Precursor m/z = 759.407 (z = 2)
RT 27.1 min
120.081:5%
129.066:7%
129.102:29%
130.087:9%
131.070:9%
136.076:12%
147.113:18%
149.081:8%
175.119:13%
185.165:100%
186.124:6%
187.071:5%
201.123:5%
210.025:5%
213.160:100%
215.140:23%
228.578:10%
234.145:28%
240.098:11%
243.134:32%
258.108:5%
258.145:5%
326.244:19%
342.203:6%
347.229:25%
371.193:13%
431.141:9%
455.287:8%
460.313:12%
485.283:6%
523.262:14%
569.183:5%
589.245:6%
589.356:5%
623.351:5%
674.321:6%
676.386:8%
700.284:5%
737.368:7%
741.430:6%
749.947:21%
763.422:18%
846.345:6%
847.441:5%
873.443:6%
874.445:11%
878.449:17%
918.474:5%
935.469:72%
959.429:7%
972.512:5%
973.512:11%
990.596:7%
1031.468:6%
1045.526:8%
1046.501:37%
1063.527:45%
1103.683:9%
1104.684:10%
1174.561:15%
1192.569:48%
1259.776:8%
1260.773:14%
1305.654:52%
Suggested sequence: LVLEQGDSSEILSK
Certainty: almost certain
Close rivals: none close
Matched intensity: 74%; Bond coverage: 12 of 13; Species: Homo sapiens; Stretches of unproven order: L1-V2
Identified fragments: 129.102 y1-H2O, 130.087 y1-NH3, 147.113 y1, 185.165 a2, 201.123 int LS, 213.160 b2, 215.140 int LE-CO, 234.145 y2, 240.098 int EQ-H2O, 243.134 int LE, 258.108 int EQ, 326.244 b3, 342.203 int VLE, 347.229 y3, 371.193 int LEQ, 455.287 b4, 460.313 y4, 523.262 y10-H2O++, 589.356 y5, 676.386 y6, 763.422 y7, 878.449 y8, 935.469 y9, 1045.526 y10-H2O, 1046.501 y10-NH3, 1063.527 y10, 1174.561 y11-H2O, 1192.569 y11, 1305.654 y12

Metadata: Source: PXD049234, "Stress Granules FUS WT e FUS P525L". Sample: Homo sapiens. The peptides come from proteins digested with trypsin. Run on Orbitrap Exploris 480, fragmented with HCD.